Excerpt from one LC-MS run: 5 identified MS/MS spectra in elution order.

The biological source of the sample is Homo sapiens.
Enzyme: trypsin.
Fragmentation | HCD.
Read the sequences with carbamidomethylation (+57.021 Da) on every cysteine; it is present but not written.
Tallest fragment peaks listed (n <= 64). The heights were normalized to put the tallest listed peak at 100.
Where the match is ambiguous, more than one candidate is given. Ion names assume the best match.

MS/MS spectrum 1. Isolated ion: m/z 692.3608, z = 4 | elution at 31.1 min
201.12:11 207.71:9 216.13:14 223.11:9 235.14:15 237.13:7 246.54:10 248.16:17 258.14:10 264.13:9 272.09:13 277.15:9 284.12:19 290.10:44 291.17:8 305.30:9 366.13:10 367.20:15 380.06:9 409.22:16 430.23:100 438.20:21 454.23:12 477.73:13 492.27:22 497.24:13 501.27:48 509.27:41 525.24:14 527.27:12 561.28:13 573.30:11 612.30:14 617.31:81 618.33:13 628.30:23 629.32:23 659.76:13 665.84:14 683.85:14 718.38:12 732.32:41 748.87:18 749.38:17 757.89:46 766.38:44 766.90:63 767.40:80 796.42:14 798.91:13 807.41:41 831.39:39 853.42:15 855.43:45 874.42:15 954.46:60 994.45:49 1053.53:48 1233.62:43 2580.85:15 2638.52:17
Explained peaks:
mz,ion
430.23,y4
501.27,y5 +A
629.32,y6 +Q
766.38,y7 +H
853.42,y8 +S
954.46,y9 +T
477.73,y9(2+)
1053.53,y10 +V
527.27,y10(2+)
718.38,y14(2+)
766.90,y15(2+) +P
796.42,y22(3+)
1233.62,b10
617.31,b10(2+)
665.84,b11(2+) +P
757.89,b13(2+) +PS
807.41,b14(2+) +V
258.14,y2-H2O
612.30,y6-NH3
748.87,b13-H2O(2+)
749.38,b13-NH3(2+)
798.91,b14-NH3(2+)
223.11,a2
201.12,int. VT
216.13,int. SK
284.12,int. PGE
438.20,int. QDPP
767.40,y15(2+)+i
Likeliest peptide: YSKNILDRQDPPSVVVTSHQAPGEK at M+1
P(correct): 90%
Mods: none
Bond coverage: 12 of 24
Species: Homo sapiens

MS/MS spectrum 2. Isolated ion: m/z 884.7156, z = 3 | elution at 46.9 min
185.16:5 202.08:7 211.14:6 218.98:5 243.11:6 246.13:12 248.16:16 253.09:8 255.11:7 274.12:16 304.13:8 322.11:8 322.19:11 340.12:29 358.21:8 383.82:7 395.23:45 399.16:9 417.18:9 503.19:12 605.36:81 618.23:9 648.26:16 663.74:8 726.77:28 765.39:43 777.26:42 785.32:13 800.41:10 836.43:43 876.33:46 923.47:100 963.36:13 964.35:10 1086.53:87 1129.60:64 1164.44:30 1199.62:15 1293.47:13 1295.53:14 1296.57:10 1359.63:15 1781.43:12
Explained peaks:
mz,ion
248.16,y2 +TK
395.23,y3 +F
605.36,y5 +PI
765.39,y6 +C
836.43,y7 +A
923.47,y8 +S
1086.53,y9 +Y
1199.62,y10 +L
1359.63,y11 +C
340.12,b3 +SDH
503.19,b4 +Y
777.26,b6 +NC
876.33,b7 +V
963.36,b8 +S
1164.44,b11 +SGG
726.77,b13(2+) +QC
322.11,b3-H2O
202.08,int. SGG
211.14,int. PI
243.11,int. GGQ
246.13,int. CL-CO
253.09,int. DH
274.12,int. CL
358.21,int. PIF
Likeliest peptide: SDHYNCVSSGGQCLYSACPIFTK at M+1
P(correct): 90%
Mods: only the fixed ones
Bond coverage: 15 of 22
Species: Homo sapiens

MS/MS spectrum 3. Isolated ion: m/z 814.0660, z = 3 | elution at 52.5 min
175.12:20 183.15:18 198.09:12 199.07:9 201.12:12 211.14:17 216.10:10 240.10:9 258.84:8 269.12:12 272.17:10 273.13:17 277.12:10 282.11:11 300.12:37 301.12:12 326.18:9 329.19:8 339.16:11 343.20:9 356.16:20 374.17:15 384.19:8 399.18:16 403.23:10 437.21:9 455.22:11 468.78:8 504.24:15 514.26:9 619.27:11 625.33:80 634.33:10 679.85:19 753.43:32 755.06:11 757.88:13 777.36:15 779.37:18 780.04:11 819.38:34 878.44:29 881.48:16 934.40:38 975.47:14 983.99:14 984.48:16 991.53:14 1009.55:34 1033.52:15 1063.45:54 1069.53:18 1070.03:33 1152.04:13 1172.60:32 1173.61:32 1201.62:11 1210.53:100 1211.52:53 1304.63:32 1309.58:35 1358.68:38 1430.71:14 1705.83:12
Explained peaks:
mz,ion
175.12,y1 +R
272.17,y2 +P
343.20,y3 +A
625.33,y6 +PGQ
753.43,y7 +K
881.48,y8 +Q
1009.55,y9 +Q
1172.60,y10 +Y
1358.68,y11 +W
679.85,y11(2+)
983.99,y17(2+)
1033.52,y18(2+) +V
374.17,b4
326.18,y3-NH3
975.47,y17-NH3(2+)
269.12,b3-H2O
356.16,b4-H2O
455.22,b5-H2O
Likeliest peptide: ASQSVSSSYLAWYQQKPGQAPR at M+1
P(correct): 90%
Mods: none
Bond coverage: 11 of 21
Species: Homo sapiens

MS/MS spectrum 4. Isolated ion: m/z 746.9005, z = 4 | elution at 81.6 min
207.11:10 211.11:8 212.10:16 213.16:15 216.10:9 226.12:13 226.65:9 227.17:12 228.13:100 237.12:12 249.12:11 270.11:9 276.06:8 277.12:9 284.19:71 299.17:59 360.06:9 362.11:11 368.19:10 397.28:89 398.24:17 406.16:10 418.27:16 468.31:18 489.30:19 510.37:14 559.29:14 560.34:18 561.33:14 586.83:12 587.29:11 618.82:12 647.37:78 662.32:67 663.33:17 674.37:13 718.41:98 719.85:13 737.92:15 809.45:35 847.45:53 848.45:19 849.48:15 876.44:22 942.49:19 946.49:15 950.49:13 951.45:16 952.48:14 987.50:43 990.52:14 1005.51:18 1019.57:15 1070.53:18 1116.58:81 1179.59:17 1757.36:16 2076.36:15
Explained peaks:
mz,ion
418.27,y4
489.30,y5 +A
560.34,y6 +A
647.37,y7 +S
718.41,y8 +A
847.45,y9 +E
1005.51,y11 +GT
228.13,b2 +NL
299.17,b3 +A
398.24,b4 +V
737.92,b14(2+)
946.49,b28(3+)
987.50,y11-H2O
211.11,b2-NH3
284.19,int. LAV
406.16,int. FEE
Likeliest peptide: NLAVSQVVHKAVLDVFEEGTEASAATAVK at M+1
P(correct): 90%
Mods: none
Bond coverage: 12 of 28
Species: Homo sapiens

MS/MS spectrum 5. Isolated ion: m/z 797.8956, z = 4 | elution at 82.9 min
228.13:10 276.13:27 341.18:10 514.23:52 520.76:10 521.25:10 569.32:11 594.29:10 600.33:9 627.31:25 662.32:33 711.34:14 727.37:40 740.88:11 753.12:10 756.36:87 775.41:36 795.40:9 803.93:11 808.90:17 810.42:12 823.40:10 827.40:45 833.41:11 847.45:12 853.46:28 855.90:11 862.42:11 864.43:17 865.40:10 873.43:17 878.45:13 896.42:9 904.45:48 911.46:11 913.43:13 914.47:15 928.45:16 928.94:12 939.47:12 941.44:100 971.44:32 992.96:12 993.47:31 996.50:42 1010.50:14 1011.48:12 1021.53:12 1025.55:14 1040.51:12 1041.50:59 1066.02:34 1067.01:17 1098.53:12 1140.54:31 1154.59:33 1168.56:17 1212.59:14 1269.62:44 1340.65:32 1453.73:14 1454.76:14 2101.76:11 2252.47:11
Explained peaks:
mz,ion
775.41,y6
904.45,y7 +E
1041.50,y8 +H
521.25,y8(2+)
1154.59,y9 +L
1269.62,y10 +D
1340.65,y11 +A
1453.73,y12 +L
727.37,y12(2+)
808.90,y13(2+) +Y
1010.50,y16(2+) +FQQ
514.23,b4
627.31,b5 +L
756.36,b6 +E
827.40,b7 +A
941.44,b8 +N
1040.51,b9 +V
520.76,b9(2+)
1168.56,b10 +Q
662.32,y11-NH3(2+)
864.43,y14-NH3(2+)
928.45,y15-NH3(2+)
1066.02,y17-NH3(2+)
228.13,int. VQ
276.13,int. QF
Likeliest peptide: RQNDLEANVQFQQYLADLHEAETWIR at M+1
P(correct): 90%
Mods: none
Bond coverage: 15 of 25
Species: Homo sapiens